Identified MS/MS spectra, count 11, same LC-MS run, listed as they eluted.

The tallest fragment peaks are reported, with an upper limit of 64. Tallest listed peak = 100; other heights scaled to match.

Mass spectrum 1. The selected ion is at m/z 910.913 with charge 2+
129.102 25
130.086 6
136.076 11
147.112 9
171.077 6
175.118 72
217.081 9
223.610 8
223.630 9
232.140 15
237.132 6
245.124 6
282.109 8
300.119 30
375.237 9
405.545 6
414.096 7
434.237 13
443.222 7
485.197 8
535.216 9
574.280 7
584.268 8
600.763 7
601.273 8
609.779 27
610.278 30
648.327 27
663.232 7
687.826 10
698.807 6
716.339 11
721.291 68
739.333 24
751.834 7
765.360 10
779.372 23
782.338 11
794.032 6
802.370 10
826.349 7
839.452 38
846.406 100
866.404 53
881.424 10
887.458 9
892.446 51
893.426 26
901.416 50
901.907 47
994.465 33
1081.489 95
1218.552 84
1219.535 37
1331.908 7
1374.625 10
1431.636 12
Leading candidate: ESTAGGVHSQSMGSELSR at M+1
Reliability: 99%
Other possibilities: none in contention
Formula: C71H118N24O30S; Bonds covered: 11 of 17; Observed mass: 1819.811 Da (M+1 peak)
Peak assignments:
- y1, 175.118
- b2, 217.081
- internal-VH, 237.132
- y2-NH3, 245.124
- b3-H2O, 300.119
- y3, 375.237
- b6-H2O, 485.197
- y5-NH3, 574.280
- b7-H2O, 584.268
- y11-H2O(2+), 600.763
- y11-NH3(2+), 601.273
- y11(2+), 609.779
- y11(2+) iso1, 610.278
- y6, 648.327
- y13(2+), 687.826
- y14(2+), 716.339
- b8, 739.333
- y7, 779.372
- y16(2+), 802.370
- y8, 866.404
- parent-H2O(2+), 901.416
- parent-NH3(2+), 901.907
- y9, 994.465
- y10, 1081.489
- y11, 1218.552
- y13, 1374.625
- y14, 1431.636

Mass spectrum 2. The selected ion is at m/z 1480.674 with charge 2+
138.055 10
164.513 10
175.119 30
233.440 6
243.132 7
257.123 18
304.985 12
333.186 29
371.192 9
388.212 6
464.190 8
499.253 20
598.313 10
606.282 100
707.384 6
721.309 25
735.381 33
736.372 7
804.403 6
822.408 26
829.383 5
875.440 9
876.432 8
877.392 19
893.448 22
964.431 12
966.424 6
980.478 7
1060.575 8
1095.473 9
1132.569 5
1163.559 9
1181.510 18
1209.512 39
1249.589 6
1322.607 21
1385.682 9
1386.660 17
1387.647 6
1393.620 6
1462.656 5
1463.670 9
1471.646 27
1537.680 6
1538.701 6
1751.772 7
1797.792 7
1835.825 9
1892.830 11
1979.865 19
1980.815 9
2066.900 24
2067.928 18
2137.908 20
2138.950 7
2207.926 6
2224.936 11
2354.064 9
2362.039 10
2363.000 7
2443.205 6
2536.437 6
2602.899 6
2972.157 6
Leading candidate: LEQQVHSASSGPNSGSAINMSGVDSGEGTR at M+1
Reliability: 99%
Other possibilities: none in contention
Formula: C117H191N39O49S; Bonds covered: 22 of 29; Observed mass: 2959.333 Da (M+1 peak)
Peak assignments:
- y1, 175.119
- b2, 243.132
- internal-QQ, 257.123
- y3, 333.186
- b3, 371.192
- b4, 499.253
- b5, 598.313
- y6, 606.282
- a6, 707.384
- y7, 721.309
- b6, 735.381
- b7-H2O, 804.403
- b7, 822.408
- b8-H2O, 875.440
- b8-NH3, 876.432
- y9, 877.392
- b8, 893.448
- y10, 964.431
- b9, 980.478
- y11, 1095.473
- y25(2+), 1181.510
- y12, 1209.512
- b26(2+), 1249.589
- y13, 1322.607
- y14, 1393.620
- b15-NH3, 1462.656
- y15-NH3, 1463.670
- parent-NH3(2+), 1471.646
- y16, 1537.680
- y19, 1835.825
- y20, 1892.830
- y21, 1979.865
- y22, 2066.900
- y23, 2137.908
- y24-NH3, 2207.926
- y24, 2224.936
- b24, 2354.064
- y25, 2362.039

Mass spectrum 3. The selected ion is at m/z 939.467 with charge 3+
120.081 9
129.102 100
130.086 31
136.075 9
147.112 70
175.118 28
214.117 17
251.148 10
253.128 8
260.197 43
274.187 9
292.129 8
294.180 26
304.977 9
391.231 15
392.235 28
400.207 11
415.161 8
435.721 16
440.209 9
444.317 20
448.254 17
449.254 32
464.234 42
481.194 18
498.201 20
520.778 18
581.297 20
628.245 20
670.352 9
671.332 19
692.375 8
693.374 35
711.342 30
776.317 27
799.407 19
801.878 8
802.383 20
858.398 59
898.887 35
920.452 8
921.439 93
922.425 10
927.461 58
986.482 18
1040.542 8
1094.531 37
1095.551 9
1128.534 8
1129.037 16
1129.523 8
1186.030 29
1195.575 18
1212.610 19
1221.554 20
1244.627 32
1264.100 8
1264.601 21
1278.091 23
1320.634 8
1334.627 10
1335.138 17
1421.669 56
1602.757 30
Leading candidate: RAAAASAAEAGIATPGTEGERDSDDALLK at M+2
Reliability: 90%
Other possibilities: none in contention
Formula: C115H192N36O46; Bonds covered: 12 of 28; Observed mass: 2815.379 Da (M+2 peak)
Peak assignments:
- y1-H2O, 129.102
- y1-NH3, 130.086
- y1, 147.112
- internal-AAA, 214.117
- y2, 260.197
- b9(2+), 400.207
- b10(2+), 435.721
- y4, 444.317
- b11(2+), 464.234
- b12(2+), 520.778
- y10(2+), 581.297
- b8, 670.352
- b9, 799.407
- y15(2+), 801.878
- y15(2+) iso1, 802.383
- b11, 927.461
- b12, 1040.542
- b24(2+), 1128.534
- b24(2+) iso1, 1129.037
- b25(2+), 1186.030
- b14, 1212.610
- b26(2+), 1221.554
- b27(2+), 1278.091
- y28-H2O(2+), 1320.634
- b28(2+), 1334.627
- b28(2+) iso1, 1335.138
- y15, 1602.757

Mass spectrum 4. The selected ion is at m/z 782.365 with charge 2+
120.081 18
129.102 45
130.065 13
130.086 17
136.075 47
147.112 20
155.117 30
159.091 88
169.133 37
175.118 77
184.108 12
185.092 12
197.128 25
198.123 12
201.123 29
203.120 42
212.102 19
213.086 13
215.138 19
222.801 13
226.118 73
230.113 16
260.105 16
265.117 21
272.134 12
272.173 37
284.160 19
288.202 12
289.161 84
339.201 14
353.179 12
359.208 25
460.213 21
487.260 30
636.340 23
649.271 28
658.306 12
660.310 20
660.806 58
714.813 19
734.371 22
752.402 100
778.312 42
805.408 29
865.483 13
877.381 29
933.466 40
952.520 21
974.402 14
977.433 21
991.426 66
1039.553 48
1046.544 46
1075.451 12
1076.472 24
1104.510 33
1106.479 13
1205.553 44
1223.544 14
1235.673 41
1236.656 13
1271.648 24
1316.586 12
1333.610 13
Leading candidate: VMQTLNVEMNN[Deamidated]NR
Reliability: 95%
Other possibilities: none in contention
Formula: C62H106N20O23S2; Bonds covered: 9 of 12; Observed mass: 1562.715 Da
Peak assignments:
- y1, 175.118
- a2, 203.120
- y2-NH3, 272.134
- y2, 289.161
- y5, 649.271
- y11-H2O(2+), 658.306
- y6, 778.312
- y7, 877.381
- y8-NH3, 974.402
- y8, 991.426
- y9, 1104.510
- y10, 1205.553
- y11-NH3, 1316.586
- y11, 1333.610

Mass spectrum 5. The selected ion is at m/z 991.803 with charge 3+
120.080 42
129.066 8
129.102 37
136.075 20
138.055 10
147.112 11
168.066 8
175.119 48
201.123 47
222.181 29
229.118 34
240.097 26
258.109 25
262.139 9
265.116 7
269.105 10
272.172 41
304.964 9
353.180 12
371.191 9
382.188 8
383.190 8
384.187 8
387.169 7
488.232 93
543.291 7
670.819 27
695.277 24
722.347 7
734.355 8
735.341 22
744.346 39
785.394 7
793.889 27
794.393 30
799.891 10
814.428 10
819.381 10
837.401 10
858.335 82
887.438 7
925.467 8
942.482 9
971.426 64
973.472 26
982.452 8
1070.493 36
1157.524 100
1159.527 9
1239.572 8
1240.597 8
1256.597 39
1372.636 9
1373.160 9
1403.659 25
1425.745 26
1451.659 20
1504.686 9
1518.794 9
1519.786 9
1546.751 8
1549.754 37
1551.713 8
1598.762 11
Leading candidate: VEPPKKEGTEEQDTFVSVIYC[Carbamidomethyl]SGTDR at M+2
Reliability: 90%
Other possibilities: none in contention
Formula: C127H199N33O47S; Bonds covered: 10 of 25; Observed mass: 2972.387 Da (M+2 peak)
Peak assignments:
- immonium F, 120.080
- immonium Y, 136.075
- y1, 175.119
- a2, 201.123
- b2, 229.118
- internal-EQ-H2O, 240.097
- internal-EQ, 258.109
- y6, 695.277
- b13(2+), 734.355
- y13-NH3(2+), 744.346
- y7, 858.335
- y8, 971.426
- y9, 1070.493
- y10, 1157.524
- y11-NH3, 1239.572
- y11, 1256.597
- y12, 1403.659
- b14-NH3, 1551.713

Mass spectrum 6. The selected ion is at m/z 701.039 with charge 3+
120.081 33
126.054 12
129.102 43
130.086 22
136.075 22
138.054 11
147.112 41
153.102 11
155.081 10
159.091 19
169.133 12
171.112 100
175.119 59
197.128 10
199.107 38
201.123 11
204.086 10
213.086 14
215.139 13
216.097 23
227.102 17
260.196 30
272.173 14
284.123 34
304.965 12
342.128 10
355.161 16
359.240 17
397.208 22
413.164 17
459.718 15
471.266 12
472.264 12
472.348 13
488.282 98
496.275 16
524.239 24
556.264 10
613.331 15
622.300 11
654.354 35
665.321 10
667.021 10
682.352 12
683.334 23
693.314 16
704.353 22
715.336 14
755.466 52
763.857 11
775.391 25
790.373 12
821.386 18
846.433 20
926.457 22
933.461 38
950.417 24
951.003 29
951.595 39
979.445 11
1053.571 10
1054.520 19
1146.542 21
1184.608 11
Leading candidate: TPPDTELHQEPVPADLVLK at M+2
Reliability: 90%
Other possibilities: none in contention
Formula: C94H151N23O31; Bonds covered: 5 of 18; Observed mass: 2100.095 Da (M+2 peak)
Peak assignments:
- y1-H2O, 129.102
- y1-NH3, 130.086
- y1, 147.112
- a2, 171.112
- b2, 199.107
- y2, 260.196
- internal-PAD, 284.123
- internal-QEP, 355.161
- internal-PADL, 397.208
- y4, 472.348
- internal-PADLV, 496.275
- internal-PDTEL, 556.264
- internal-PDTELH, 693.314
- y7, 755.466
- y17(2+), 951.003

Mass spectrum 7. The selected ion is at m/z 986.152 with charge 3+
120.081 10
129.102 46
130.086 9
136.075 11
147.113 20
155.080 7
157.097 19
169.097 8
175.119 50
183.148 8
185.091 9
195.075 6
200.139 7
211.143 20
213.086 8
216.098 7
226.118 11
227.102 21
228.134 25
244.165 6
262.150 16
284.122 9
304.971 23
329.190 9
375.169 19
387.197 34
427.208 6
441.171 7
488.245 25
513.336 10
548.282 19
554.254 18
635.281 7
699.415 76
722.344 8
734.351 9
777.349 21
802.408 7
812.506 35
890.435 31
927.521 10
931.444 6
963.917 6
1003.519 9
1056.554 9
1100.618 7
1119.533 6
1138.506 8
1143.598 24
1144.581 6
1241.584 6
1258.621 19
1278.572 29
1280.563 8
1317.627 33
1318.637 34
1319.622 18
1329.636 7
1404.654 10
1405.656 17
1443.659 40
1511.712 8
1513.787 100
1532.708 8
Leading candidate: VQM[Oxidation]PEPLLTGPEIQSPTSTEQSVTPDR at M+3
Reliability: 90%
Other possibilities: none in contention
Formula: C125H205N33O47S; Bonds covered: 11 of 26; Observed mass: 2955.434 Da (M+3 peak)
Peak assignments:
- y1, 175.119
- a2, 200.139
- b2, 228.134
- internal-GPE, 284.122
- b3, 375.169
- y3, 387.197
- y4, 488.245
- y7, 802.408
- y8, 931.444
- y10, 1119.533
- y12, 1317.627
- y12 iso1, 1318.637
- y13, 1404.654
- y13 iso1, 1405.656
- y14, 1532.708

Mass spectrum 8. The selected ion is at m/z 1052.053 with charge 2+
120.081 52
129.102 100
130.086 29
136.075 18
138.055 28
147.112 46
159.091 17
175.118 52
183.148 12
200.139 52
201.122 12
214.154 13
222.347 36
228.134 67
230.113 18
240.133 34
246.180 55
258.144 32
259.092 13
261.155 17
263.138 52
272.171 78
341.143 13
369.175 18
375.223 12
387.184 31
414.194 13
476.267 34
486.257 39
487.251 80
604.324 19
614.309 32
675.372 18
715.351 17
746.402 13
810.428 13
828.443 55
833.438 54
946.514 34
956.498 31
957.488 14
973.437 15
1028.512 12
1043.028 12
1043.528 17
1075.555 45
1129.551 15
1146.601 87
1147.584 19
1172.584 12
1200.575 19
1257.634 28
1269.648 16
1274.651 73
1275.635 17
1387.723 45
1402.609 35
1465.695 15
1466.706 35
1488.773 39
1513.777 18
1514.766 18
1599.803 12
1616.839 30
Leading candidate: KEEVQTLQAELSAAQTEVK at M+1
Reliability: 99%
Other possibilities: none in contention
Formula: C89H152N24O34; Bonds covered: 17 of 18; Observed mass: 2102.091 Da (M+1 peak)
Peak assignments:
- y1-H2O, 129.102
- y1-NH3, 130.086
- y1, 147.112
- internal-VQ-CO, 200.139
- internal-LS, 201.122
- internal-VQ, 228.134
- internal-QT, 230.113
- b2-H2O, 240.133
- y2, 246.180
- b2, 258.144
- internal-EE, 259.092
- b3-H2O, 369.175
- y3, 375.223
- b3, 387.184
- y4, 476.267
- b4, 486.257
- y5, 604.324
- b5, 614.309
- y6, 675.372
- b6, 715.351
- y7, 746.402
- b7-H2O, 810.428
- b7, 828.443
- y8, 833.438
- y9, 946.514
- b8, 956.498
- parent-NH3(2+), 1043.028
- parent-NH3(2+) iso1, 1043.528
- y10, 1075.555
- y11-NH3, 1129.551
- y11, 1146.601
- y12-NH3, 1257.634
- b11, 1269.648
- y12, 1274.651
- y13, 1387.723
- y14, 1488.773
- y15-NH3, 1599.803
- y15, 1616.839

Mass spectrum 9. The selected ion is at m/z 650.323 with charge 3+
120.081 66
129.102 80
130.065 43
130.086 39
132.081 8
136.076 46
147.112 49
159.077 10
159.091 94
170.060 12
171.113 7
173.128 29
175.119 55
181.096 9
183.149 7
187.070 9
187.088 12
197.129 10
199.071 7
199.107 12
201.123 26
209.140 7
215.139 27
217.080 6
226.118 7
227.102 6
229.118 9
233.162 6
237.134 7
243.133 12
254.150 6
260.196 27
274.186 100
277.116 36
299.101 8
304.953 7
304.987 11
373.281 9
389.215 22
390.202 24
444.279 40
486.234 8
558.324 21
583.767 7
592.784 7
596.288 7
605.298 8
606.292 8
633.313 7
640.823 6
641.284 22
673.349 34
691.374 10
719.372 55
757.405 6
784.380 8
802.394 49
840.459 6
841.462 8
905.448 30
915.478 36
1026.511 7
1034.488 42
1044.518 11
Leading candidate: KGFSEGLWEIEN[Deamidated]NPTVK
Reliability: 95%
Other possibilities: none in contention
Formula: C88H133N21O29; Bonds covered: 9 of 16; Observed mass: 1947.947 Da
Peak assignments:
- immonium F, 120.081
- y1-H2O, 129.102
- y1-NH3, 130.086
- y1, 147.112
- internal-EG-CO, 159.077
- immonium W, 159.091
- internal-GL, 171.113
- internal-TV-CO, 173.128
- internal-PT-H2O, 181.096
- internal-EG, 187.070
- internal-SE-H2O, 199.071
- internal-PT, 199.107
- internal-TV, 201.123
- internal-EI-CO, 215.139
- internal-SE, 217.080
- internal-EI, 243.133
- y4, 444.279
- internal-EGLW, 486.234
- y5, 558.324
- b6, 606.292
- y6, 673.349
- a7, 691.374
- b7, 719.372
- y7-H2O, 784.380
- y7, 802.394
- b8, 905.448
- y8, 915.478
- y9-H2O, 1026.511
- b9, 1034.488
- y9, 1044.518

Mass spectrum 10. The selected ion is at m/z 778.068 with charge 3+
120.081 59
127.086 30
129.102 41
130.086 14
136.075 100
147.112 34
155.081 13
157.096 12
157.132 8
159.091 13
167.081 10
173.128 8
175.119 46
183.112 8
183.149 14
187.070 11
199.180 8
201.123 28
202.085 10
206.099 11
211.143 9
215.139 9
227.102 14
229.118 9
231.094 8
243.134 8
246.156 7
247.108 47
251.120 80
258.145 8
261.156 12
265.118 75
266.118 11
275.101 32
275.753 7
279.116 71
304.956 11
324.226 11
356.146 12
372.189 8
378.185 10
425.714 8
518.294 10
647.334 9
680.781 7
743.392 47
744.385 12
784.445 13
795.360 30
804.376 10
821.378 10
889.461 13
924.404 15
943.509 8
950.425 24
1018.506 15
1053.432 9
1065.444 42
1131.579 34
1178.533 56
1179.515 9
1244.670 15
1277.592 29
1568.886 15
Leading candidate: EYGPSTEPLLLLEEIEKENK at M+1
Reliability: 90%
Other possibilities: none in contention
Formula: C104H167N23O37; Bonds covered: 9 of 19; Observed mass: 2331.182 Da (M+1 peak)
Peak assignments:
- y1-H2O, 129.102
- y1-NH3, 130.086
- immonium Y, 136.075
- y1, 147.112
- y2, 261.156
- a2, 265.118
- b2-H2O, 275.101
- internal-PLL, 324.226
- y3-H2O, 372.189
- y4, 518.294
- y5, 647.334
- y6-NH3, 743.392
- y13(2+), 784.445
- y7, 889.461
- y8, 1018.506
- y9, 1131.579
- y10, 1244.670

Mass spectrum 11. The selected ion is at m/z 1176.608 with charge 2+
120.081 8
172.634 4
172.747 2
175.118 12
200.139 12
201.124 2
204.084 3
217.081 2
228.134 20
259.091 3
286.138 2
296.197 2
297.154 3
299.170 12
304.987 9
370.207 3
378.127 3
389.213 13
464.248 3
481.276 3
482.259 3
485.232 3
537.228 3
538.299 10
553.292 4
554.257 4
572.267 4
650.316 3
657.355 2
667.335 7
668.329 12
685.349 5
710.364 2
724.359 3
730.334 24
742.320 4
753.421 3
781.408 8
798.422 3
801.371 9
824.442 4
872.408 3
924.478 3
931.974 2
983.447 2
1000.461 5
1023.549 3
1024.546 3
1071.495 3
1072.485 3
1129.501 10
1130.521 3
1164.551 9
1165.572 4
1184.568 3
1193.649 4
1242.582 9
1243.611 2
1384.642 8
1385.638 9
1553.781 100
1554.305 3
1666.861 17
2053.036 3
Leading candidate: NLAADSLLPTLLEQAAPEDVDR at M+1
Reliability: 99%
Other possibilities: none in contention
Formula: C101H167N27O37; Bonds covered: 15 of 21; Observed mass: 2351.201 Da (M+1 peak)
Peak assignments:
- y1, 175.118
- a2, 200.139
- internal-SL, 201.124
- b2, 228.134
- b3, 299.170
- b4, 370.207
- y3, 389.213
- b5, 485.232
- b6-H2O, 554.257
- b6, 572.267
- a7, 657.355
- b7-H2O, 667.335
- b7-NH3, 668.329
- b7, 685.349
- y6, 730.334
- b8-NH3, 781.408
- y7, 801.371
- y8, 872.408
- y9-NH3, 983.447
- y9, 1000.461
- y10, 1129.501
- y11, 1242.582
- y14, 1553.781
- y15, 1666.861
- y19, 2053.036

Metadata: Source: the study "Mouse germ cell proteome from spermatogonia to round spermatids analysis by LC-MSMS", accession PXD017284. organism=Mus musculus. Sample details: material: male germ cells; time: round spermatids; fraction: fraction 1. The enzyme used for digestion was trypsin. Spectra were acquired by HCD fragmentation; the instrument was Q Exactive HF.